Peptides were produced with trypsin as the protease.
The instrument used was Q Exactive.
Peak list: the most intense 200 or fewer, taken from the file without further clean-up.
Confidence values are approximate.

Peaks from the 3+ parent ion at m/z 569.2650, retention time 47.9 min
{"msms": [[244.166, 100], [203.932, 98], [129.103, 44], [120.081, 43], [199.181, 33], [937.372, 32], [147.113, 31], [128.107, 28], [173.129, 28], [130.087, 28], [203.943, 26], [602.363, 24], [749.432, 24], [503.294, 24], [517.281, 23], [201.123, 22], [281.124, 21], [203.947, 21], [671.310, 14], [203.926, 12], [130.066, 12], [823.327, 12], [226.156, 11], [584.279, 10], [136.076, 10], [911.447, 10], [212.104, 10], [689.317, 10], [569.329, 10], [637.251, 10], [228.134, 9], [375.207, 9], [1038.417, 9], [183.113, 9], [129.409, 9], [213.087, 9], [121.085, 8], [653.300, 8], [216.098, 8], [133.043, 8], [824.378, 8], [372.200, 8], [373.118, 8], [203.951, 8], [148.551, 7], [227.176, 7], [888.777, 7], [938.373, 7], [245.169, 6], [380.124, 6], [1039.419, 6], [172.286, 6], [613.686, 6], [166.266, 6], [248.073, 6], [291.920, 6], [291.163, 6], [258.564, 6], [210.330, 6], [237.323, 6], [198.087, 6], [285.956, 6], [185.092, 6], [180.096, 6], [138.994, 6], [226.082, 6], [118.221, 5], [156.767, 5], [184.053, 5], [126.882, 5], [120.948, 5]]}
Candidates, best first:
  TNRPDSPNC[Carbamidomethyl]FAAMPK (high)
Modified residues: carbamidomethylation on C9 | Molecular formula: C71H112N22O23S2 | Monoisotopic mass: 1704.7712 Da | Mass error: +1.1 ppm | Matched intensity: 35% | Backbone bonds with an ion: 9 of 14 | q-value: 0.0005 | Observed mass: 1704.773 Da
Peak annotations: y1 at 147.113; y2 at 244.166; y3 at 375.207; y5 at 517.281; y7 at 824.378; b2 at 216.098; b3 at 372.200; b5 at 584.279; b6 at 671.310; y1-H2O at 129.103; y1-NH3 at 130.087; y2-H2O at 226.156; b2-H2O at 198.087; b6-H2O at 653.300; immonium F at 120.081; immonium C(cam) at 133.043; immonium F iso1 at 121.085; y2 iso1 at 245.169